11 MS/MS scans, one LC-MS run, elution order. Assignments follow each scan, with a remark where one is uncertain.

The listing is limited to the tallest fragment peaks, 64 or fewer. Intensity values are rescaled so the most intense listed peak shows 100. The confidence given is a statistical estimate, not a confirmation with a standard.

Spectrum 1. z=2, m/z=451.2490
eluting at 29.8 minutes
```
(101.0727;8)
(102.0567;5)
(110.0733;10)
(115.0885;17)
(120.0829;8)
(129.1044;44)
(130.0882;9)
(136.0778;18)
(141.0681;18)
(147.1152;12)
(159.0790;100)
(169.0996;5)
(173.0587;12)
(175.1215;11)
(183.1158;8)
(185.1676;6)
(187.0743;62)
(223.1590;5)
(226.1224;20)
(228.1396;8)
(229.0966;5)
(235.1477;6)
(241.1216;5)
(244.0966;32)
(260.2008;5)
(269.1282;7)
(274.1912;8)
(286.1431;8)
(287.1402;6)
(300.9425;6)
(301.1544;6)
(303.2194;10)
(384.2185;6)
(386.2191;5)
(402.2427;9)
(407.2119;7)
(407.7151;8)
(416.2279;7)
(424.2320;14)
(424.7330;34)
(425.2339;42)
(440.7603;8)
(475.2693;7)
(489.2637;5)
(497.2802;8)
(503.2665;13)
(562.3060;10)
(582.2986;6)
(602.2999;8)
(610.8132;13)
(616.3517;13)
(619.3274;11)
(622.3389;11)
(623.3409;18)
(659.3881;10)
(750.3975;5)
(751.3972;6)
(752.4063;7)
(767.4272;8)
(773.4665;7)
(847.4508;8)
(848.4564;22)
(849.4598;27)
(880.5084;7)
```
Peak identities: 159.0790 = a2, 175.1215 = y1, 187.0743 = b2, 286.1431 = b3, 416.2279 = y4, 503.2665 = y5, 616.3517 = y6, 622.3389 = b7-H2O
Plausible peptides: {"DAVISPGSR": "moderate"}

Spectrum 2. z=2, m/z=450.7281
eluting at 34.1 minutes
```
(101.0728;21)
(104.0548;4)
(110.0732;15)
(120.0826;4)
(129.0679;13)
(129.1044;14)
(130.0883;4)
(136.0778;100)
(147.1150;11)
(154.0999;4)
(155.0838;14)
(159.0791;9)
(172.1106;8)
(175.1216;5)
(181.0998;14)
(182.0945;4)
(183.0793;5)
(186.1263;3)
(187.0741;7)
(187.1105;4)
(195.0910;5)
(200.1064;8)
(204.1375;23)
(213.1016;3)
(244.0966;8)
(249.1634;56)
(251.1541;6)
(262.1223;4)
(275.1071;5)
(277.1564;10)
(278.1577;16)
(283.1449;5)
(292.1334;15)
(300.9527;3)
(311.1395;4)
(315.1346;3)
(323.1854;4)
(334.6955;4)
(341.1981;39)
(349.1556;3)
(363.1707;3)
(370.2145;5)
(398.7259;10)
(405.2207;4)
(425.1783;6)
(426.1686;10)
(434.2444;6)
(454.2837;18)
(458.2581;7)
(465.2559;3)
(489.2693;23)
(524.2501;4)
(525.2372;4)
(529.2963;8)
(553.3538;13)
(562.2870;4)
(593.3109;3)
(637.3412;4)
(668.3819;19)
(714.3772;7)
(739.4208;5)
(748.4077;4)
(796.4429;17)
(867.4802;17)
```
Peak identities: 101.0728 = imm(Q), 159.0791 = a2, 175.1216 = y1, 187.0741 = b2, 244.0966 = b3, 426.1686 = b5-NH3, 458.2581 = y3, 529.2963 = y4, 714.3772 = y6
Plausible peptides: {"DAGQAPWR": "moderate"}

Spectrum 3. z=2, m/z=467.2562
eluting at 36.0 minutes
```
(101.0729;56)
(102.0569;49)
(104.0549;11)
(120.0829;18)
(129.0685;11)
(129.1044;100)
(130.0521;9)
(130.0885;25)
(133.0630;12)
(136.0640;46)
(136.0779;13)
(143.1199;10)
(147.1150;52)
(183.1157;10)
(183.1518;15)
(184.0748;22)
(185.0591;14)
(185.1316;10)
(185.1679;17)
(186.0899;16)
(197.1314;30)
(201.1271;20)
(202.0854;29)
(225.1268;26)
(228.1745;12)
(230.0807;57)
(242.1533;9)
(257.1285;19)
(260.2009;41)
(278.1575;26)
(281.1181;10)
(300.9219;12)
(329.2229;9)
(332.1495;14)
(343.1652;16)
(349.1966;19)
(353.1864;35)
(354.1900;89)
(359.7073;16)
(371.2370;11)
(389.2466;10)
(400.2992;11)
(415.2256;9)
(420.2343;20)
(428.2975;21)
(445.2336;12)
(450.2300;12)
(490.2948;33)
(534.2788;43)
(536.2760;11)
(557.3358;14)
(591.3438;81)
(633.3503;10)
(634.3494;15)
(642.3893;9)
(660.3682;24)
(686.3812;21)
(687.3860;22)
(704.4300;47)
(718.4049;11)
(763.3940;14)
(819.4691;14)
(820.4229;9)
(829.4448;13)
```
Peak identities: 102.0569 = imm(E), 129.1044 = y1-H2O, 130.0885 = y1-NH3, 147.1150 = y1, 202.0854 = a2, 230.0807 = b2, 260.2009 = y2, 332.1495 = internal TTE, 343.1652 = b3, 371.2370 = y3-H2O, 389.2466 = y3, 445.2336 = internal LTTE, 490.2948 = y4, 591.3438 = y5, 704.4300 = y6
Plausible peptides: {"NDLTTEIK": "very high"}
Share of listed intensity explained: 38%
Order not fixed by the main ion series: N1-D2

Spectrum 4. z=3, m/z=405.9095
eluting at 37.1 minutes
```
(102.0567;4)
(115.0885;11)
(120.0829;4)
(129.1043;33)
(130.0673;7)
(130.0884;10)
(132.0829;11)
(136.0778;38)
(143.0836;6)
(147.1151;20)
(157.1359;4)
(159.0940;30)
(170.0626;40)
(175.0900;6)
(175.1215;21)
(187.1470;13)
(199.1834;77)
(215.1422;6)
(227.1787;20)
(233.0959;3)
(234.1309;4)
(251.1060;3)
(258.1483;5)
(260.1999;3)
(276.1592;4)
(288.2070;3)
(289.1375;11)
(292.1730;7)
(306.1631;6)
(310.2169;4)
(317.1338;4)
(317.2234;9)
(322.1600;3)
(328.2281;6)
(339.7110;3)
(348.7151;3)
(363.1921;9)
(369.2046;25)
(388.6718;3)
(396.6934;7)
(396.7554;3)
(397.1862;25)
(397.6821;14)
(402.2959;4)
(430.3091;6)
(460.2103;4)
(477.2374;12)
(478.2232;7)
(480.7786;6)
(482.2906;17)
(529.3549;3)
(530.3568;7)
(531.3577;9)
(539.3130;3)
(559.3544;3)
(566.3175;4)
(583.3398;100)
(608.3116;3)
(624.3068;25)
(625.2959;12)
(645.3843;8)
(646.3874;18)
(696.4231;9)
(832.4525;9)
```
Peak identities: no ion series assigned
Plausible peptides: none found

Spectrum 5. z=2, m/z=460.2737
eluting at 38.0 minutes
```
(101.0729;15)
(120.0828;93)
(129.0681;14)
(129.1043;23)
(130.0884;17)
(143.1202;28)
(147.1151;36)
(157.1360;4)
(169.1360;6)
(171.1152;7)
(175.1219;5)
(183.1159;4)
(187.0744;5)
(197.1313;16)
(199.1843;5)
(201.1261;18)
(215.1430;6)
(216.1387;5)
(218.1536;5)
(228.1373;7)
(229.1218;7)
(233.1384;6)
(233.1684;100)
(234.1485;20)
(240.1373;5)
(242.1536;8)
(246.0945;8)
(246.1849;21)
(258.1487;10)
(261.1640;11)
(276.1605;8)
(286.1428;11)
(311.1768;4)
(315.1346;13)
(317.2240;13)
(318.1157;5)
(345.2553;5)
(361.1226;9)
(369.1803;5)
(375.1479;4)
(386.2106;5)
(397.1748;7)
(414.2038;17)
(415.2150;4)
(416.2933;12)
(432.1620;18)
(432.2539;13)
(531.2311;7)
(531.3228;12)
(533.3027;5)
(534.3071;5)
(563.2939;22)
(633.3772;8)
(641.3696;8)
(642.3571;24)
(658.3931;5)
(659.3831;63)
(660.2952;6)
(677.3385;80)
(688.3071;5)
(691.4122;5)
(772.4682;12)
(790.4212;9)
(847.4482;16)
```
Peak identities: 101.0729 = imm(Q), 120.0828 = imm(F), 129.1043 = y1-H2O, 130.0884 = y1-NH3, 143.1202 = internal AV-CO, 147.1151 = y1, 171.1152 = internal AV, 187.0744 = internal DA, 233.1684 = a2, 246.1849 = y2, 261.1640 = b2, 286.1428 = internal DAV, 315.1346 = internal QDA, 345.2553 = y3, 414.2038 = internal QDAV, 416.2933 = y4, 531.3228 = y5, 641.3696 = y6-H2O, 642.3571 = y6-NH3, 659.3831 = y6, 772.4682 = y7
Plausible peptides: {"FIQDAVVK": "very high"}
Share of listed intensity explained: 56%
Order not fixed by the main ion series: none
Likely also present: AGINMDAVK/2 at m/z 459.75, with 129.0681 = b2, 242.1536 = b3, 317.2240 = y3, 432.2539 = y4, 563.2939 = y5, 677.3385 = y6, 790.4212 = y7, 847.4482 = y8

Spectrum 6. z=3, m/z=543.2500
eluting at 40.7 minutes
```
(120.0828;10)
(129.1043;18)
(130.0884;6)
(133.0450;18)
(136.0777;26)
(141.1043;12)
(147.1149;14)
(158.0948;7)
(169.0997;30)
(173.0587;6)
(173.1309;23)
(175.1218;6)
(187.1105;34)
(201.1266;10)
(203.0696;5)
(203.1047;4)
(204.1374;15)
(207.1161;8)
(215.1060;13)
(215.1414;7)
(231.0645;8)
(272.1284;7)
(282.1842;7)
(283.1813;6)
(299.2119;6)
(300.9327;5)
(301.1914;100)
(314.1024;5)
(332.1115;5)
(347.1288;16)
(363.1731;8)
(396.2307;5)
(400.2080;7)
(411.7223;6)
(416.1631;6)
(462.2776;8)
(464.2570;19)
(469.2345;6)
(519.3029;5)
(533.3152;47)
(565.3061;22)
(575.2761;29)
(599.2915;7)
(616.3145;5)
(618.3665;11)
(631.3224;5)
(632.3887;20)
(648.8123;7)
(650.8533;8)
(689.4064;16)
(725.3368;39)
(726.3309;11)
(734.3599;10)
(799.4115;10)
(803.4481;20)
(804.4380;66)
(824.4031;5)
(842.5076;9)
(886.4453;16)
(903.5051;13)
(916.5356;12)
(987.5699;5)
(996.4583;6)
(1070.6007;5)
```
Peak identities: 120.0828 = imm(F), 136.0777 = imm(Y), 158.0948 = y1-NH3, 175.1218 = y1, 203.0696 = a2, 231.0645 = b2, 314.1024 = b3-H2O, 332.1115 = b3, 411.7223 = y7++, 469.2345 = y8++, 575.2761 = y10++, 648.8123 = y11++
Plausible peptides: {"DDTFPDDYVGDGRR": "moderate"}
Likely also present: KGIYAVGDVC(cam)TYPGK/3 at m/z 543.28, with 147.1149 = y1, 204.1374 = y2, 299.2119 = b3, 301.1914 = y3, 462.2776 = b4, 464.2570 = y4, 533.3152 = b5, 565.3061 = y5, 632.3887 = b6, 689.4064 = b7, 725.3368 = y6, 804.4380 = b8, 903.5051 = b9, 996.4583 = y9

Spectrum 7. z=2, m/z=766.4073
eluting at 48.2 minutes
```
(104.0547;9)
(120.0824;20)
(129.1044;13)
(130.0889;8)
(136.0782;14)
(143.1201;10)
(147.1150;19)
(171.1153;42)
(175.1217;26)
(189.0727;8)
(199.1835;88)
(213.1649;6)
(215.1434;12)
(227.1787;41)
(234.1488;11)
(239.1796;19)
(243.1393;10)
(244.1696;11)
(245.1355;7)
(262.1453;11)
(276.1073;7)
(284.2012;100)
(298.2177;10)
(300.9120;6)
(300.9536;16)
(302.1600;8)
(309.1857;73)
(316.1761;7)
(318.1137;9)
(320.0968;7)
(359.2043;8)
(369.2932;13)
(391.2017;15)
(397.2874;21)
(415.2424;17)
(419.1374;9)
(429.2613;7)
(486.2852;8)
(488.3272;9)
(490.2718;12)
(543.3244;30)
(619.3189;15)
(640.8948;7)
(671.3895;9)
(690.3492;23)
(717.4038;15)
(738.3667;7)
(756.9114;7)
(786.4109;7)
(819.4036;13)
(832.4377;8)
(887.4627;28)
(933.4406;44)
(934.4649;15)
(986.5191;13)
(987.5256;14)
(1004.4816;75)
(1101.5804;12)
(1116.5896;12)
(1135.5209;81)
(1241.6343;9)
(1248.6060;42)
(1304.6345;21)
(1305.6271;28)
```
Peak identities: 104.0547 = imm(M), 143.1201 = a2, 171.1153 = b2, 175.1217 = y1, 284.2012 = b3, 298.2177 = internal AIL, 316.1761 = internal LMA, 369.2932 = a4, 391.2017 = y3, 397.2874 = b4, 429.2613 = internal AILM, 490.2718 = y4, 619.3189 = y5, 690.3492 = y6, 819.4036 = y7, 933.4406 = y8, 1004.4816 = y9, 1135.5209 = y10, 1248.6060 = y11
Plausible peptides: {"VAILMANEAEVTDR": "very high"}
Share of listed intensity explained: 44%
Order not fixed by the main ion series: V1-A2, T12-D13

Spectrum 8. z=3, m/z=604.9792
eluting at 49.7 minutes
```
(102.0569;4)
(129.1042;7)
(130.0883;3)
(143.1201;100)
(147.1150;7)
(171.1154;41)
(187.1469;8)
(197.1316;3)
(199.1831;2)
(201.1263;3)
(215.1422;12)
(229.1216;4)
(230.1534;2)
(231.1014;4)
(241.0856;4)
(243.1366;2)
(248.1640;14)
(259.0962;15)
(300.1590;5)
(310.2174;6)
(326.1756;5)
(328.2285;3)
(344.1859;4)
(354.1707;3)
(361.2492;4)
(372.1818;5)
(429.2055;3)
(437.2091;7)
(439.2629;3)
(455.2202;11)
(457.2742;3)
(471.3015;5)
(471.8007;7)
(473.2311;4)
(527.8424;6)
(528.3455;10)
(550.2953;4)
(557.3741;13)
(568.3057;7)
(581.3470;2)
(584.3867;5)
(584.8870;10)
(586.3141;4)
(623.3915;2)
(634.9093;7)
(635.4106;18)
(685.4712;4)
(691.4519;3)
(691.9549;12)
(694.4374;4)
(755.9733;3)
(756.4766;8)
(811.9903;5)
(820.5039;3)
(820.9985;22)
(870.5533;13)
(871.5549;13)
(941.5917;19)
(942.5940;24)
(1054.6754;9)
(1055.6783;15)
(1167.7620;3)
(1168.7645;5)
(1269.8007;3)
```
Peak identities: no ion series assigned
Plausible peptides: no reliable match

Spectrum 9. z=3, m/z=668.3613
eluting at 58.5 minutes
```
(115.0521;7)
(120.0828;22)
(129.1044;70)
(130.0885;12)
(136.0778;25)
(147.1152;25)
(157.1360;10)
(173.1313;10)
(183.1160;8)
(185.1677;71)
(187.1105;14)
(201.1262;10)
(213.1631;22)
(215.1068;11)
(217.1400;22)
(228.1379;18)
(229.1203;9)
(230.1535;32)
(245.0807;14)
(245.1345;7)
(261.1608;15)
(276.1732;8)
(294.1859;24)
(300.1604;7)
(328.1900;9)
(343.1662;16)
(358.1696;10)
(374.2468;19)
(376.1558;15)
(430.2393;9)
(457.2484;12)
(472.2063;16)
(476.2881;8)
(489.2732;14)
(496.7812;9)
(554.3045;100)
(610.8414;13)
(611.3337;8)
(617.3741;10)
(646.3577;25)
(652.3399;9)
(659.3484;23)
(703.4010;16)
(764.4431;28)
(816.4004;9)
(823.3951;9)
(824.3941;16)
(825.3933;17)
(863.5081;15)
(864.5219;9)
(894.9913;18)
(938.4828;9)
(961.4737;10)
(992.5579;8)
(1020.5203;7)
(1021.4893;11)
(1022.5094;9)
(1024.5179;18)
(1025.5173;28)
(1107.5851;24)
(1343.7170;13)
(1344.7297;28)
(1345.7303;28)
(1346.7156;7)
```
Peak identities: no ion series assigned
Plausible peptides: no peptide assigned

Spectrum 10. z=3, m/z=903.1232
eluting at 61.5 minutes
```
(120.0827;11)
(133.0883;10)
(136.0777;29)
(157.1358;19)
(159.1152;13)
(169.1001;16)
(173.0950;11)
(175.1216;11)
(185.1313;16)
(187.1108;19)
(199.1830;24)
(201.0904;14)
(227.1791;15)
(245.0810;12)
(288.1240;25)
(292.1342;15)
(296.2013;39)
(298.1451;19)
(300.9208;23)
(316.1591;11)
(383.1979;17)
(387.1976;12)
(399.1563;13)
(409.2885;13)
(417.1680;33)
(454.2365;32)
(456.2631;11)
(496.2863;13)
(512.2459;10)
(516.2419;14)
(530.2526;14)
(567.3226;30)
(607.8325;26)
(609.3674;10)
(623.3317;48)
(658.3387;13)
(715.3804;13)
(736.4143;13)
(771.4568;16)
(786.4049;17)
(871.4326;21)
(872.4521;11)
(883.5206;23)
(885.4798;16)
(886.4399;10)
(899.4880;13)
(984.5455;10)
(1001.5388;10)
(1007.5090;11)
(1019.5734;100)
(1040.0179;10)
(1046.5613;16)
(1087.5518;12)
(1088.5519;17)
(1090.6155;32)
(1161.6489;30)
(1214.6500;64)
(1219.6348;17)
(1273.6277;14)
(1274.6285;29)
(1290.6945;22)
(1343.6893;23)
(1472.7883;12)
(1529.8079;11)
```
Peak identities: 120.0827 = imm(F), 136.0777 = imm(Y), 159.1152 = a2, 169.1001 = b2-H2O, 187.1108 = b2, 288.1240 = internal SEA, 298.1451 = b3-H2O, 316.1591 = b3, 387.1976 = b4, 417.1680 = internal SEAE, 456.2631 = y4, 516.2419 = b5, 607.8325 = y11++, 658.3387 = y6, 786.4049 = y7, 886.4399 = b9, 899.4880 = y8, 1046.5613 = y9, 1087.5518 = y20-NH3++, 1214.6500 = y11, 1343.6893 = y12, 1529.8079 = y14
Plausible peptides: {"VSEAEIDAAYQSVEPAFIQAMTHAK with an M+1 precursor": "high"}
Share of listed intensity explained: 33%
Order not fixed by the main ion series: V1-S2, I6-A9, Y10-Q11, S12-V13, P15-A16, A20-M21, T22-K25

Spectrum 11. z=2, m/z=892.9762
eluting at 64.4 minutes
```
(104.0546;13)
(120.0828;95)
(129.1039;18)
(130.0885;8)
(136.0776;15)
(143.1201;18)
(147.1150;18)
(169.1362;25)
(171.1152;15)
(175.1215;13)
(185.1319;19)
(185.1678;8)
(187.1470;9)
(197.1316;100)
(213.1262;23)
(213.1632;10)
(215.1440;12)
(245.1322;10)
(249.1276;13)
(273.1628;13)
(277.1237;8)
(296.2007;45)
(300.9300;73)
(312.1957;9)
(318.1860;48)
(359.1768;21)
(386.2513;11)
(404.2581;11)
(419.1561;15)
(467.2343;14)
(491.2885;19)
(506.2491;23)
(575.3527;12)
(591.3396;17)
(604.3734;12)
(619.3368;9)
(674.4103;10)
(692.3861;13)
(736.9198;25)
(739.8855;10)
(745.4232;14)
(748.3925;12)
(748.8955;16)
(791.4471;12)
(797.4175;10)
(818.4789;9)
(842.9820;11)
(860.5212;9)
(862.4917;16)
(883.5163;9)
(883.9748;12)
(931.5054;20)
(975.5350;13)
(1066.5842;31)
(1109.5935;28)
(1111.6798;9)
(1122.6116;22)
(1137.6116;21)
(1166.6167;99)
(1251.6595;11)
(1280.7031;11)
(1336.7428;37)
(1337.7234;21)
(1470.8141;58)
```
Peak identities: 104.0546 = imm(M), 120.0828 = imm(F), 129.1039 = y1-H2O, 130.0885 = y1-NH3, 143.1201 = a2, 147.1150 = y1, 171.1152 = b2, 318.1860 = b3, 359.1768 = internal MGIG, 404.2581 = y4, 491.2885 = y5, 506.2491 = b5, 591.3396 = a6, 604.3734 = y6, 619.3368 = b6, 818.4789 = y8, 883.9748 = precursor-H2O++, 1109.5935 = y11, 1166.6167 = y12, 1336.7428 = y14
Plausible peptides: {"GLFMGIGGSFDVLSGTVK": "very high"}
Share of listed intensity explained: 39%
Order not fixed by the main ion series: G1-L2, G8-F10, D11-V12, G15-V17

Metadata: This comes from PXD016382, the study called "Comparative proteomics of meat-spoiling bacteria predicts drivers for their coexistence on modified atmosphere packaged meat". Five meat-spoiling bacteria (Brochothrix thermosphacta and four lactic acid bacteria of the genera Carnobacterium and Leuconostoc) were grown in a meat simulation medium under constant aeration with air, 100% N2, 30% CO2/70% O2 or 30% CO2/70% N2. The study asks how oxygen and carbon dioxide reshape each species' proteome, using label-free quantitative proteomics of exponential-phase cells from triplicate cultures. Conditions of this sample: material: bacterial cells; medium: meat simulation medium; time: exponential growth phase. Enzyme: trypsin. Acquisition details: instrument Q Exactive HF-X, fragmentation HCD.